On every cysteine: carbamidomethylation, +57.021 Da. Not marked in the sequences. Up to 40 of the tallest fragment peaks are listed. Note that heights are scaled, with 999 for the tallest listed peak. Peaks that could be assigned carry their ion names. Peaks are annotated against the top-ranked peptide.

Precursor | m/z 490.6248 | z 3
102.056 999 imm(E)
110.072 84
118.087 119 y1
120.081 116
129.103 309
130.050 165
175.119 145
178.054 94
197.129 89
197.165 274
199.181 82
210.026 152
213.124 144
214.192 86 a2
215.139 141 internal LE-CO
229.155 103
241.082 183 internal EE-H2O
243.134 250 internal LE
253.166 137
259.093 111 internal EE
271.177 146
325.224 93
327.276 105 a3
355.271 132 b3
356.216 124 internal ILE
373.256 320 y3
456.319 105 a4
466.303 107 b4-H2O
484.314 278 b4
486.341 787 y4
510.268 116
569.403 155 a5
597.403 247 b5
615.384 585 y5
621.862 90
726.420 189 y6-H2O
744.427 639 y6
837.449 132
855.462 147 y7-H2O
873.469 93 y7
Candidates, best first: {"KILELEEELRVV": 0.99}
PTMs: none
Formula: C66H116N16O21
Calculated monoisotopic mass: 1468.8501 Da
Bonds covered: 8 of 11
Precursor neutral mass: 1468.853 Da
Specificity: one end was not made by the enzyme

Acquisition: The sample originates from Macrostomum lignano. Recorded for this sample: strain: DV1; material: tail tissue; extract: deglycosylated. Enzyme: Lys-N. Note that the data were acquired on Q Exactive with HCD fragmentation.